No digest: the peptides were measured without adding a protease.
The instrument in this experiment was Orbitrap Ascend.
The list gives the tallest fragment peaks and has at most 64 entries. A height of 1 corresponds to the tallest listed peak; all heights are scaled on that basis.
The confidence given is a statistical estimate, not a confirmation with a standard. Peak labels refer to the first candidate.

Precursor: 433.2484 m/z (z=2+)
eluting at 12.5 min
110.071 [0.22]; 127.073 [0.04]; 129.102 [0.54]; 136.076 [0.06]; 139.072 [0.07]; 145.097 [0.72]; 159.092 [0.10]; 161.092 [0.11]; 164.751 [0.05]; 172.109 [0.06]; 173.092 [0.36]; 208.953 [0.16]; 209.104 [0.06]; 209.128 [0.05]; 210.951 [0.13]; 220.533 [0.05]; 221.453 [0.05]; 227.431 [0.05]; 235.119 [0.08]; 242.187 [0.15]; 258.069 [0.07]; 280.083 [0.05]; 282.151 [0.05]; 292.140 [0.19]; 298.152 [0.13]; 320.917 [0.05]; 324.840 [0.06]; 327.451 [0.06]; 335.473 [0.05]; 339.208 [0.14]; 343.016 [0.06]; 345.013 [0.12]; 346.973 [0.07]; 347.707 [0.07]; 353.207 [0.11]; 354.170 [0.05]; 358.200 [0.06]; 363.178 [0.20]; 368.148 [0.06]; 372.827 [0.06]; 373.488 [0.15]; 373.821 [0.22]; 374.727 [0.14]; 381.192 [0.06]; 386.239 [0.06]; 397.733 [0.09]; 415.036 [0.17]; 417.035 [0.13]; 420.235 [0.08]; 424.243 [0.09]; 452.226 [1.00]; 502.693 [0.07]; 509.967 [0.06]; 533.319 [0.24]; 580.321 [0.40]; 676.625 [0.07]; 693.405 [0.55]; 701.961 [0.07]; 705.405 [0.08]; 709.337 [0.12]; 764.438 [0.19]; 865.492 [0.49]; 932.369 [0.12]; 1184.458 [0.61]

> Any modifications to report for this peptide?
No.

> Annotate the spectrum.
Imm-H at 110.071; a2 at 145.097; y2 at 161.092; b2 at 173.092; y6-NH3(2+) at 282.151; internal PGH at 292.140; y3 at 298.152; b7(2+) at 353.207; internal PGHA at 363.178; internal KPGH at 420.235; p-H2O(2+) at 424.243; y5 at 452.226; y6 at 580.321; y7 at 693.405; b7 at 705.405; y8 at 764.438; p at 865.492

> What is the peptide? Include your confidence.
TALKPGHAA - near certain

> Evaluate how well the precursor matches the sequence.
The deviation from the calculated m/z of 433.2482 is +0.6 ppm.

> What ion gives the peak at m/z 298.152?
The signal at m/z 298.152 is annotated y3: the last 3 residues (HAA), charge 1+.

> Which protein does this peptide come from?
Glycosyltransferase 8 domain-containing protein 1 (GLT8D1, Q68CQ7), residues 186 to 194.